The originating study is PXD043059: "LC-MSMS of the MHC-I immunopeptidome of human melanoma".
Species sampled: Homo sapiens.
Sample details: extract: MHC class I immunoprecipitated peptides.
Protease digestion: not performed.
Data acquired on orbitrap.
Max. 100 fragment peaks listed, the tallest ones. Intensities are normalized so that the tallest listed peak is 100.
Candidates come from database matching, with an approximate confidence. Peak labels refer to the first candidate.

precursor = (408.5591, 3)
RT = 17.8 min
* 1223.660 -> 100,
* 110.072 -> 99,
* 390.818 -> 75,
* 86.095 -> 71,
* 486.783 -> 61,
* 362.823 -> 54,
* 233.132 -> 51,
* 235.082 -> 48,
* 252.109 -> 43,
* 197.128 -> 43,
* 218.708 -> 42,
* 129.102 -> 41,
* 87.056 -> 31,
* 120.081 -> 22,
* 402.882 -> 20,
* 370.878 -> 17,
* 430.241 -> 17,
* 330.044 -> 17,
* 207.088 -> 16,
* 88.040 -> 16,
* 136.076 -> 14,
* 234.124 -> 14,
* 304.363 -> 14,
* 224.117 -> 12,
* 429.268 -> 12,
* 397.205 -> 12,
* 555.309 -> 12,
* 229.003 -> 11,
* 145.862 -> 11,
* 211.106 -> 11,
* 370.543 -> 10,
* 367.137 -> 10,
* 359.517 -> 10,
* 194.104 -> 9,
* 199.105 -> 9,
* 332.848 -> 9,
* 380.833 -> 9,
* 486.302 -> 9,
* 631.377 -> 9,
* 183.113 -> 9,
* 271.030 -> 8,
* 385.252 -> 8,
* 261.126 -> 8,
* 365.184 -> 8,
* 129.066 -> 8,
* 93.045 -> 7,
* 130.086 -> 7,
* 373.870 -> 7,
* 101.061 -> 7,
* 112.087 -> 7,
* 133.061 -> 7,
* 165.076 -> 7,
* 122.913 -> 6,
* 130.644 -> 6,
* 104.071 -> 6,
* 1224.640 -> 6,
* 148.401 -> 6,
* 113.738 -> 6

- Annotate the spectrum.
  1223.660 is parent, 110.072 is imm. H, 86.095 is imm. L/I, 486.783 is y8++, 235.082 is b2-NH3, 252.109 is b2, 87.056 is a1, 402.882 is parent-NH3+++, 88.040 is imm. D, 224.117 is a2, 429.268 is y7++, 555.309 is y9++, 370.543 is y9+++, 367.137 is b3, 486.302 is y4, 385.252 is y3, 112.087 is imm. R-NH3

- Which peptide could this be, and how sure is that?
  NHDKSRTPRL, probability 99%